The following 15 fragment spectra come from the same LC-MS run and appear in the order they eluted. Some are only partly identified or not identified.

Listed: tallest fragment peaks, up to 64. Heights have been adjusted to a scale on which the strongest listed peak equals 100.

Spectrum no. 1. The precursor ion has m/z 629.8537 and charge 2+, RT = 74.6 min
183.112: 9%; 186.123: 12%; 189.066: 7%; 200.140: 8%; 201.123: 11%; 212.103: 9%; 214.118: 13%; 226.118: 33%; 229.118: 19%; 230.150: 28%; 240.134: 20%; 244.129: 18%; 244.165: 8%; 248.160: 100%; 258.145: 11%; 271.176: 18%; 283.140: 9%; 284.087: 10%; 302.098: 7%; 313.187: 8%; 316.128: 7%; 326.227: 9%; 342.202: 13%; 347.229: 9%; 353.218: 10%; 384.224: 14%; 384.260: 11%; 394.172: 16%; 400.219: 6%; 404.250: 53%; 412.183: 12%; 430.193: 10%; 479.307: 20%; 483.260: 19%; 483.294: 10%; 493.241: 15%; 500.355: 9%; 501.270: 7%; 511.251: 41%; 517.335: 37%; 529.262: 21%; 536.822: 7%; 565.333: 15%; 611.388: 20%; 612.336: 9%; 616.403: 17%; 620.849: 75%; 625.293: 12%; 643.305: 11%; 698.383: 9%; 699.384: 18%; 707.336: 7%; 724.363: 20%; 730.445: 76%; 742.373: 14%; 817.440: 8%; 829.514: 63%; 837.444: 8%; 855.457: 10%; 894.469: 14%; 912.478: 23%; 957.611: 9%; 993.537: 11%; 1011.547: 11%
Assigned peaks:
248.160,y2
347.229,y3
404.250,y4
517.335,y5
616.403,y6
730.445,y7
829.514,y8
957.611,y9
479.307,y9²⁺
536.822,y10²⁺
565.333,y11²⁺
302.098,b3
430.193,b4
529.262,b5
643.305,b6
742.373,b7
855.457,b8
912.478,b9
1011.547,b10
230.150,y2-H2O
284.087,b3-H2O
412.183,b4-H2O
511.251,b5-H2O
625.293,b6-H2O
724.363,b7-H2O
837.444,b8-H2O
894.469,b9-H2O
993.537,b10-H2O
501.270,a5
620.849,precursor-H2O²⁺
183.112,internal VT-H2O
186.123,internal VN-CO
201.123,internal VT
214.118,internal VN
240.134,internal GVT-H2O
244.129,internal DK
258.145,internal GVT
313.187,internal VNV
384.224,internal NVLG
400.219,internal GDKV
Interpretation: EGDKVNVLGVTK - 0.99

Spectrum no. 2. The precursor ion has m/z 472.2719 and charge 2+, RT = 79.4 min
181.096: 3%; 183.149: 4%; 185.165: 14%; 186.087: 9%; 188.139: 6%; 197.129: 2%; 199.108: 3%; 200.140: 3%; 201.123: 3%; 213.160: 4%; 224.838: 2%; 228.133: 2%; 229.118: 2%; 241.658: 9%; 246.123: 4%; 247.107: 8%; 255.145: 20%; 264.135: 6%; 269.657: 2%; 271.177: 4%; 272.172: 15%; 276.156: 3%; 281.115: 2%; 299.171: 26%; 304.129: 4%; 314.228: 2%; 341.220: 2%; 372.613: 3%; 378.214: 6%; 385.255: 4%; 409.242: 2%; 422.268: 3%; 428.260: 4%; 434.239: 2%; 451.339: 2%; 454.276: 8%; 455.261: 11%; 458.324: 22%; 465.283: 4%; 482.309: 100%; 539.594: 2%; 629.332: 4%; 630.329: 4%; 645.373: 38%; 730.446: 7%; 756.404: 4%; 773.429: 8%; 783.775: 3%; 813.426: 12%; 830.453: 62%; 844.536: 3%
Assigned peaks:
272.172,y2
385.255,y3
482.309,y4
241.658,y4²⁺
645.373,y5
773.429,y6
830.453,y7
299.171,b3
255.145,y2-NH3
465.283,y4-NH3
756.404,y6-NH3
813.426,y7-NH3
271.177,a3
186.087,internal GQ
Interpretation: IGQYPLPR - 0.99

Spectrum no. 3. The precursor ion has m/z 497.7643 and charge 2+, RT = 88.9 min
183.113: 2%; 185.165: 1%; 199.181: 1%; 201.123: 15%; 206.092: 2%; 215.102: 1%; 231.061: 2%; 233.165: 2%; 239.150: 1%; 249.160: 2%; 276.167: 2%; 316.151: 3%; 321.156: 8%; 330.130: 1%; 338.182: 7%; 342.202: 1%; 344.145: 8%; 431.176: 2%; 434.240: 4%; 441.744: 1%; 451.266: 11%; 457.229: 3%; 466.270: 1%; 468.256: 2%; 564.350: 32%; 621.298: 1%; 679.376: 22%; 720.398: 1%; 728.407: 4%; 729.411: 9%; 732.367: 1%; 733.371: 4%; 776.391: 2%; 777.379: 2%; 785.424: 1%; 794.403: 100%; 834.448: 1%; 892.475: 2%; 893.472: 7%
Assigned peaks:
338.182,y2
451.266,y3
564.350,y4
679.376,y5
794.403,y6
893.472,y7
201.123,b2
316.151,b3
431.176,b4
321.156,y2-NH3
434.240,y3-NH3
776.391,y6-H2O
777.379,y6-NH3
183.113,b2-H2O
215.102,internal VD
231.061,internal DD
330.130,internal VDD
342.202,internal DIL
344.145,internal DDI
457.229,internal DDIL
Interpretation: TVDDILYR - 0.99

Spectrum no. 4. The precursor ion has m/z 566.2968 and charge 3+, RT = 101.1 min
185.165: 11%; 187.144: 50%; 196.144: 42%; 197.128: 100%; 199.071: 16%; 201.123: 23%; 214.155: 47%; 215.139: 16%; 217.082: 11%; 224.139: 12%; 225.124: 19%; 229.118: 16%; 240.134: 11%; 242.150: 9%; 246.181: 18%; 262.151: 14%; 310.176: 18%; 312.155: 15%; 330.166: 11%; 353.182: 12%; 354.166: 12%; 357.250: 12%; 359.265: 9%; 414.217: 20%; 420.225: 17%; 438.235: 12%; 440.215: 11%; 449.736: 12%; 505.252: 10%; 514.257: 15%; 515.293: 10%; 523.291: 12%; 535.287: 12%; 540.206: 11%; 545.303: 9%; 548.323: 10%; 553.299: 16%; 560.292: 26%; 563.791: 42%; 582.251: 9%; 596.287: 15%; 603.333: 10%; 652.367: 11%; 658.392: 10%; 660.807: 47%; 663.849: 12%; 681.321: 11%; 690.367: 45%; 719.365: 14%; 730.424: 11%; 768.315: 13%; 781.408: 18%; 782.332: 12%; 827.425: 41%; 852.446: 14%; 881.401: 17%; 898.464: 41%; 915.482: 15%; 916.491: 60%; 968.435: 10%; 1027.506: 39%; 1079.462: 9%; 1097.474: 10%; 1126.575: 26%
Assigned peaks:
246.181,y2
359.265,y3
603.333,y5
690.367,y6
827.425,y7
414.217,y7²⁺
898.464,y8
449.736,y8²⁺
1027.506,y9
514.257,y9²⁺
1126.575,y10
563.791,y10²⁺
663.849,y12²⁺
242.150,b2
505.252,y9-H2O²⁺
719.365,y13-H2O²⁺
224.139,b2-H2O
225.124,b2-NH3
353.182,b3-H2O
354.166,b3-NH3
440.215,b4-H2O
553.299,b5-H2O
652.367,b6-H2O
781.408,b7-H2O
852.446,b8-H2O
596.287,b11-H2O²⁺
660.807,b12-H2O²⁺
214.155,a2
560.292,precursor-H2O³⁺
199.071,internal ES-H2O
201.123,internal SI
217.082,internal ES
229.118,internal VE
312.155,internal IES-H2O
330.166,internal IES
Interpretation: QIESIVEAHSDELVK - 0.99

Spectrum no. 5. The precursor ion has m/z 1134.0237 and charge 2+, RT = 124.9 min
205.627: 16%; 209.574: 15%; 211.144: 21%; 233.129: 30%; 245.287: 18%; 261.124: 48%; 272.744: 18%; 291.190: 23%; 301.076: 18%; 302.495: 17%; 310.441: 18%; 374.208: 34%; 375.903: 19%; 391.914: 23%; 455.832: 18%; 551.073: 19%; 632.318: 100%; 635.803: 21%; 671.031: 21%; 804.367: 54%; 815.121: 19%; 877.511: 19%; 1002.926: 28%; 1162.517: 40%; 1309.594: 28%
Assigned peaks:
632.318,y6
804.367,y8
1162.517,y12
1309.594,y13
261.124,b2
374.208,b3
233.129,a2
211.144,internal PL
Interpretation: YPLIDGQGNFGSVDGDSPAAMR - 0.90

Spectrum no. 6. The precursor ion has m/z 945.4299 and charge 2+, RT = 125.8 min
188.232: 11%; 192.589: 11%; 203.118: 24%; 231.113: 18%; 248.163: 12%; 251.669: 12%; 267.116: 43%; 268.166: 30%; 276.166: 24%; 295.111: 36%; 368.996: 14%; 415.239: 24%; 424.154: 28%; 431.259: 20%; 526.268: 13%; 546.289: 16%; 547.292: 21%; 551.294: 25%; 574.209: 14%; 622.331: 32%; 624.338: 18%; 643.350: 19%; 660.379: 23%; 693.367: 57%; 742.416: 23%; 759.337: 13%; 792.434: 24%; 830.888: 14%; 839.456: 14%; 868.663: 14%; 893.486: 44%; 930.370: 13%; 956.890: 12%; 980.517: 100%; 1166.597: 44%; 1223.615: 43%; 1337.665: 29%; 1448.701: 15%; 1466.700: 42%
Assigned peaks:
276.166,y2
551.294,y4
622.331,y5
693.367,y6
792.434,y7
893.486,y8
980.517,y9
1166.597,y10
1223.615,y11
1337.665,y12
1466.700,y13
295.111,b2
424.154,b3
1448.701,y13-H2O
231.113,b2-CH4SO
267.116,a2
Interpretation: M[Oxidation]FEENGWSTVAAFQTR - 0.99

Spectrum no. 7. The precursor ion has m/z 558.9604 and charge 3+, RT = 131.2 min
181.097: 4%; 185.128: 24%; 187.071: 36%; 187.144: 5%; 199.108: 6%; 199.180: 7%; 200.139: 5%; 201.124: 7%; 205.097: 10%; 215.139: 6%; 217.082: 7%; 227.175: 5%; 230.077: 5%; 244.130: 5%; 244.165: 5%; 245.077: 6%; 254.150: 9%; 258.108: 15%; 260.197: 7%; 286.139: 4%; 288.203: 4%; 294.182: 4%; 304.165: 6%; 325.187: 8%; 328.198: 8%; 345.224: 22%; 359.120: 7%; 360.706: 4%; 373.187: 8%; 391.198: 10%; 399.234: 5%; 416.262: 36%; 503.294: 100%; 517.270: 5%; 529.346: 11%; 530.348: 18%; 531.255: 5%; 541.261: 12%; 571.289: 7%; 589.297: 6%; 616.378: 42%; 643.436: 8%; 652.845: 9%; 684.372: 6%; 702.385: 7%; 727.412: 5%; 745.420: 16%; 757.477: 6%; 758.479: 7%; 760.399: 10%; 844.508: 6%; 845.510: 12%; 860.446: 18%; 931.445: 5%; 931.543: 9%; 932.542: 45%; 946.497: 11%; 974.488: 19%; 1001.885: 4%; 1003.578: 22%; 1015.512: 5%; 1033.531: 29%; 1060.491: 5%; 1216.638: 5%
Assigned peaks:
260.197,y2
760.399,y6
946.497,y8
1033.531,y9
517.270,y9²⁺
652.845,y12²⁺
187.071,b2
258.108,b3
1015.512,y9-H2O
Interpretation: GEALASISSVSHFELK - 0.90

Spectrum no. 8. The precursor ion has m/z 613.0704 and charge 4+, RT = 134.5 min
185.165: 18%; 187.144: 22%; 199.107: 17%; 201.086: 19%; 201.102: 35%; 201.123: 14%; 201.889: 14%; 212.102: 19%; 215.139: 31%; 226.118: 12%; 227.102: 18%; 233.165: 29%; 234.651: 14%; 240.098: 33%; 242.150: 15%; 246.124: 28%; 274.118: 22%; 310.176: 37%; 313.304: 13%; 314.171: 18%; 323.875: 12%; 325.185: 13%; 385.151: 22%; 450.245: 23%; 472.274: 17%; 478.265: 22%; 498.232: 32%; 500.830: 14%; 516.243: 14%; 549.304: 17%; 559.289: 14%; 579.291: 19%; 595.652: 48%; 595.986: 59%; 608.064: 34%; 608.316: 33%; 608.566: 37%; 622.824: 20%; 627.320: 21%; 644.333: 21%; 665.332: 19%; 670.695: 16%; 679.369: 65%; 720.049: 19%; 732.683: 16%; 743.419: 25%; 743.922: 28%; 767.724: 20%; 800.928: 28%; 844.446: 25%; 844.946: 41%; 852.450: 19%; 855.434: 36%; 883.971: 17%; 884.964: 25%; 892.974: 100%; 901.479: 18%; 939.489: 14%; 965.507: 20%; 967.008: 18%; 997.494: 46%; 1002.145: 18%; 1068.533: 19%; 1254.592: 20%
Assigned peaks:
310.176,y2
627.320,y5
855.434,y7
997.494,y17²⁺
665.332,y17³⁺
242.150,b2
608.316,b16³⁺
325.185,b3-H2O
608.566,precursor-H2O⁴⁺
Interpretation: IQTLPEDKRAEIEADIM[Oxidation]AVYK - 0.90

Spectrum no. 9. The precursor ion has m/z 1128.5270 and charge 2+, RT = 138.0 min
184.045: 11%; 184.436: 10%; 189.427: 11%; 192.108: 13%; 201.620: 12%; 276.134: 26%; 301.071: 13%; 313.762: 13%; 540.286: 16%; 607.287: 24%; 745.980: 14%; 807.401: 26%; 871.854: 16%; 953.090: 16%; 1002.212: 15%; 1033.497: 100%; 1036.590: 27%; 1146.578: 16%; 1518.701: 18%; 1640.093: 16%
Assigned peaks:
607.287,y6
807.401,y8
1033.497,y10
1146.578,y11
1518.701,y14
276.134,b3
Interpretation: FAGLEGYEDQLPESLSGGMQK - 0.90

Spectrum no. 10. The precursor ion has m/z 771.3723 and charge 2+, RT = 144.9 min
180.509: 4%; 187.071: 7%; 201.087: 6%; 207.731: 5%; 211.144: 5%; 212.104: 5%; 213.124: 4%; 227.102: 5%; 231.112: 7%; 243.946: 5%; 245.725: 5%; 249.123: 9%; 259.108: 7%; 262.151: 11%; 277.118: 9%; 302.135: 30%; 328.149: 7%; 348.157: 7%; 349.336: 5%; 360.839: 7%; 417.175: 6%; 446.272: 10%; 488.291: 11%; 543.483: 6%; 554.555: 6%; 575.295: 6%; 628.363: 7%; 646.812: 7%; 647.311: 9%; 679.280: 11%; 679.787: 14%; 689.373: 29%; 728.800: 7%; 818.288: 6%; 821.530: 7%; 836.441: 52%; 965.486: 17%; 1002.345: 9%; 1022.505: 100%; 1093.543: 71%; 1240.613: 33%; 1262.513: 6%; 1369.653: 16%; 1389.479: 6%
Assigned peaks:
262.151,y2
446.272,y4
689.373,y6
836.441,y7
965.486,y8
1022.505,y9
1093.543,y10
1240.613,y11
1369.653,y12
302.135,b3
187.071,internal GE
201.087,internal AE
249.123,internal EF-CO
259.108,internal EF-H2O
277.118,internal EF
348.157,internal AEF
Interpretation: TAEFAGEFGWALSR - 0.99

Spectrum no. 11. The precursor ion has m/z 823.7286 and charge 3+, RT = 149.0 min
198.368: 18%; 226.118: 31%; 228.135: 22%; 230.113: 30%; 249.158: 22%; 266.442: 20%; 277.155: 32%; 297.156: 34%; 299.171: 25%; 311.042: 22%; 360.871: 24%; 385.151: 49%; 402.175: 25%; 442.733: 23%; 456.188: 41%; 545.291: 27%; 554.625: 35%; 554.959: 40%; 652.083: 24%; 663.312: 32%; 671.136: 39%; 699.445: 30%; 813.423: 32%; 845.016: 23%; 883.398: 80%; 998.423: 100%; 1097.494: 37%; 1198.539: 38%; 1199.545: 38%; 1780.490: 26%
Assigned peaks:
663.312,y6
883.398,y8
998.423,y9
1097.494,y10
1198.539,y11
402.175,b3
813.423,b8
385.151,b3-NH3
456.188,b4-NH3
228.135,internal LGG
230.113,internal TQ
299.171,internal ALGG
1199.545,y11 13C
Interpretation: QSWALGGIAASTQTVDGYMNEAAK - 0.90

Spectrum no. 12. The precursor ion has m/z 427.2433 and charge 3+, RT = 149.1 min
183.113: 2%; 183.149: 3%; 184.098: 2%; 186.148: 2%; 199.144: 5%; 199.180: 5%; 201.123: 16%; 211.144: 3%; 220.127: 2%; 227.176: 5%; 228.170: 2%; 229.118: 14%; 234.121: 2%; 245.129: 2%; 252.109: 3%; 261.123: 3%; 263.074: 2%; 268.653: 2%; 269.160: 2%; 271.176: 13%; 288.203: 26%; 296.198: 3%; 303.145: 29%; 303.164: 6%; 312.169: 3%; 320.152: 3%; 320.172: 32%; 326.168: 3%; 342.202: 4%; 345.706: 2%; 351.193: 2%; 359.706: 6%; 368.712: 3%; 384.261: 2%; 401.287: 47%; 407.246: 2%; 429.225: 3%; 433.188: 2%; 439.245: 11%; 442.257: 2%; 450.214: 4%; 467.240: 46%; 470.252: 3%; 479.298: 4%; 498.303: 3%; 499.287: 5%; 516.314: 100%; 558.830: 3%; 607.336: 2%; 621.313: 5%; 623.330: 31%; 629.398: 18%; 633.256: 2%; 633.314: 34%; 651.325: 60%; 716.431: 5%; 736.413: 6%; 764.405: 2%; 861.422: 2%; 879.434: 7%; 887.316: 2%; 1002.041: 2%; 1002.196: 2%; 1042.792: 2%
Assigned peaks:
288.203,y2
401.287,y3
516.314,y4
629.398,y5
716.431,y6
407.246,y7²⁺
558.830,y9²⁺
320.172,b2
467.240,b3
234.121,b3²⁺
651.325,b5
326.168,b5²⁺
764.405,b6
879.434,b7
271.176,y2-NH3
384.261,y3-NH3
498.303,y4-H2O
499.287,y4-NH3
303.145,b2-NH3
450.214,b3-NH3
633.314,b5-H2O
861.422,b7-H2O
439.245,a3
623.330,a5
736.413,a6
183.113,internal SI-H2O
199.180,internal LL-CO
201.123,internal SI
227.176,internal LL
229.118,internal ID
245.129,internal FP
342.202,internal IDL
Interpretation: YRFPSIDLLR - 0.99

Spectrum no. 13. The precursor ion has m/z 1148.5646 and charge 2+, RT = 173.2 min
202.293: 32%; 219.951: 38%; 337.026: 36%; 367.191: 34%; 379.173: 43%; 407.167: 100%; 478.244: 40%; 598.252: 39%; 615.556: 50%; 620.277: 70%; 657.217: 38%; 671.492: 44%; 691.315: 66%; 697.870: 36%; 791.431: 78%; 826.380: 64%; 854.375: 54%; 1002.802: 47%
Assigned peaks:
791.431,y7
407.167,b4
620.277,b6
691.315,b7
854.375,b8
379.173,a4
826.380,a8
Interpretation: [Gln->pyro-Glu]-QTGHVNAYFPM[Oxidation]FIPESFIAK - 0.90

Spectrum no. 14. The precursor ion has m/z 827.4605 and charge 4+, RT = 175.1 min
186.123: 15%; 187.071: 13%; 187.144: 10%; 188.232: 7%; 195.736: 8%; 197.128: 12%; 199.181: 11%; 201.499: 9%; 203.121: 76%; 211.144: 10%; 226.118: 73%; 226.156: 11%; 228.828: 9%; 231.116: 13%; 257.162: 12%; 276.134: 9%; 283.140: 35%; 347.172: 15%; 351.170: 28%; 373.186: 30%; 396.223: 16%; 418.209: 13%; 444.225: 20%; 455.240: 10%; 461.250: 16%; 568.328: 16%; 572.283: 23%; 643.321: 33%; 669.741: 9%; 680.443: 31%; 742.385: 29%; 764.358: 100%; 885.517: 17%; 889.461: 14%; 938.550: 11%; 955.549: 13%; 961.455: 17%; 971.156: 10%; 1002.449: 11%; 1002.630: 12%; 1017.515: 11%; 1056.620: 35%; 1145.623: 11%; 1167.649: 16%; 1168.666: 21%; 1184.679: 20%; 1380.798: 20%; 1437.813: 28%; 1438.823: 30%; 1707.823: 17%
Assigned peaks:
187.144,y3²⁺
680.443,y6
1056.620,y9
1184.679,y10
1380.798,y12
1437.813,y13
231.116,b2
938.550,y8-NH3
1167.649,y10-NH3
203.121,a2
257.162,internal AGK
276.134,internal FAG
283.140,internal PGQ
347.172,internal QFA
373.186,internal PQF
396.223,internal PGQI
418.209,internal FAQA
444.225,internal PQFA
455.240,internal FGLH
572.283,internal PQFAQ
643.321,internal PQFAQA
1438.823,y13 13C
Interpretation: MVPQFAQAVFAGKPGQIVGPVQTQFGLHIIK - 0.60; something else - 0.40

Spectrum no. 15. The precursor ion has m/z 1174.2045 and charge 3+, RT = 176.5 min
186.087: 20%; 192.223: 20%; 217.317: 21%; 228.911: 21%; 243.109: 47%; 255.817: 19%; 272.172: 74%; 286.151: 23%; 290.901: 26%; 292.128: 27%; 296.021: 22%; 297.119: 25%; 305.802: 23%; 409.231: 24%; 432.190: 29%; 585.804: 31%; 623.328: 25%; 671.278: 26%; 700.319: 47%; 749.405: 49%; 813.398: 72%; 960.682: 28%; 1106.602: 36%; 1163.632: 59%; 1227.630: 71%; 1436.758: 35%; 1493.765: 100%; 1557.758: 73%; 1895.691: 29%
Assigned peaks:
272.172,y2
409.231,y3
700.319,y6
813.398,y7
585.804,y10²⁺
1227.630,y11
1557.758,y14
186.087,b2
243.109,b3
749.405,y7-CH4SO
1163.632,y11-CH4SO
1493.765,y14-CH4SO
297.119,b4-NH3
292.128,internal GAY
Interpretation: GQGAYMTDVDGNTYLDYVGSWGPFILGSM[Oxidation]HPR - 0.90

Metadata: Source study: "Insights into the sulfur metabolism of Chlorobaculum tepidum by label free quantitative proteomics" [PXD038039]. The biological material was derived from Chlorobaculum tepidum TLS. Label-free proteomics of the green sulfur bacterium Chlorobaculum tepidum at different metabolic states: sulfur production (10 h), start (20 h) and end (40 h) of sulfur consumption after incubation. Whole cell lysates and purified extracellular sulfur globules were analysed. Sample details: material: whole cell lysate; time: 40 hours post incubation. Protein cleavage by trypsin. For these spectra the fragmentation method was HCD.